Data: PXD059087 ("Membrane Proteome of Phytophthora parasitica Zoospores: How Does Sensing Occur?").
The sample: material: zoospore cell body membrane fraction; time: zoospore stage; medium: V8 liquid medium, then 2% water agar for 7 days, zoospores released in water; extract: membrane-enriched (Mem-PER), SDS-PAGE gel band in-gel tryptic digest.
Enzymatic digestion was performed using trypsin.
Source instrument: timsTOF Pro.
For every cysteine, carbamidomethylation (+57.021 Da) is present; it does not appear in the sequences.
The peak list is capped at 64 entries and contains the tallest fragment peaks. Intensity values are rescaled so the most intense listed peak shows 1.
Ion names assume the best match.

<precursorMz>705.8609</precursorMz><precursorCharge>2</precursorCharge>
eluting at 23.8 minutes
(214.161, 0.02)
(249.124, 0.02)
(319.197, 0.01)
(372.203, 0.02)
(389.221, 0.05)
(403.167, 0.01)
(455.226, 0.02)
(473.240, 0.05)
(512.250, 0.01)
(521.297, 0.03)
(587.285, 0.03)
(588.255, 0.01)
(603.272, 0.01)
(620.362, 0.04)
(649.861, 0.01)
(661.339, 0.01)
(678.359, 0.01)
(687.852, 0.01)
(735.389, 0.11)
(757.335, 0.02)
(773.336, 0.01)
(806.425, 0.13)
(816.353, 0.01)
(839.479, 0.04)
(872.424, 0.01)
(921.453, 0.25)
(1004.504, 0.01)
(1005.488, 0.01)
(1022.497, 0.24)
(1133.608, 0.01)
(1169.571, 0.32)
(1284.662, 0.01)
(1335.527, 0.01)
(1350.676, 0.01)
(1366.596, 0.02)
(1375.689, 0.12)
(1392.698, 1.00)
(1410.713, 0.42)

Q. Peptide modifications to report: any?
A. No modifications to list.

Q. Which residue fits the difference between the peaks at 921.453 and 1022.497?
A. The peaks are 101.044 apart, matching threonine (T) with residue mass 101.048.

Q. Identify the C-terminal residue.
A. It is lysine (K).

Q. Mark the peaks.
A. 319.197 -> y(3), 521.297 -> y(5), 620.362 -> y(6), 735.389 -> y(7), 806.425 -> y(8), 921.453 -> y(9), 1022.497 -> y(10), 1169.571 -> y(11), 389.221 -> b(3), 473.240 -> b(4)-17, 587.285 -> b(5)-18, 872.424 -> b(8)-18, 1410.713 -> p, 249.124 -> FT internal

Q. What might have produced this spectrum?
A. QLFTDADVTTATK
Probability: 99%

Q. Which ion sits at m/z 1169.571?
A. m/z: 1169.571 | Ion: y(11) | Description: the last 11 residues (FTDADVTTATK), charge 1+